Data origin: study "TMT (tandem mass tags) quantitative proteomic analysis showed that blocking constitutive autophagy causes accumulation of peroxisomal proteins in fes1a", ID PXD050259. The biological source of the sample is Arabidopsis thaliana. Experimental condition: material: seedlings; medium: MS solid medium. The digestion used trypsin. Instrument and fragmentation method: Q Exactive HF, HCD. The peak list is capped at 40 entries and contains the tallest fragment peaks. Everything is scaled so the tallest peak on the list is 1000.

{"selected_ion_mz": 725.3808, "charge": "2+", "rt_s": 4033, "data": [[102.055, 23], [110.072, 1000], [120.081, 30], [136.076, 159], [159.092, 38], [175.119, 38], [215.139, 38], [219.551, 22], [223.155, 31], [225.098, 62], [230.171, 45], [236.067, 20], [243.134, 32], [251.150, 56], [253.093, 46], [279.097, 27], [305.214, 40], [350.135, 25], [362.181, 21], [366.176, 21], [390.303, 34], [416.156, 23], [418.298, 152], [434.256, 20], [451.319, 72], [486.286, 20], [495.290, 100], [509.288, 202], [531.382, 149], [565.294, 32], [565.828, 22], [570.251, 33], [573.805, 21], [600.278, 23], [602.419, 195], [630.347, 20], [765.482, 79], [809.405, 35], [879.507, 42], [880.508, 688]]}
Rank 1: [+304.2071]-LIAYDHLEGD
Match probability: 0.99
Modifications: a TMTpro tag on the N-terminus
Molecular formula: C59[13C]7H101N13[15N]2O21
Precursor mass error: -0.1 ppm
Intensity explained: 84%
Cleavages seen: 8 of 9
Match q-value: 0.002
Neutral mass: 1448.747 Da
Specificity: one end was not made by the enzyme
Peaks accounted for:
  110.072 Imm-H
  880.508 b(5)
  509.288 b(6)^2
  602.419 b(3)
  136.076 Imm-Y
  418.298 b(1)
  531.382 b(2)
  765.482 b(4)
  225.098 internal-DH-CO
  251.150 internal-HL
  253.093 internal-DH
  305.214 cleaved tag
  215.139 internal-LE-CO
  390.303 a(1)
  570.251 y(5)
  243.134 internal-LE
  223.155 internal-HL-CO
  279.097 internal-YD
  350.135 internal-AYD
  416.156 internal-YDH
  102.055 Imm-E
  565.828 b(7)^2
  366.176 internal-DHL
  630.347 b(8)^2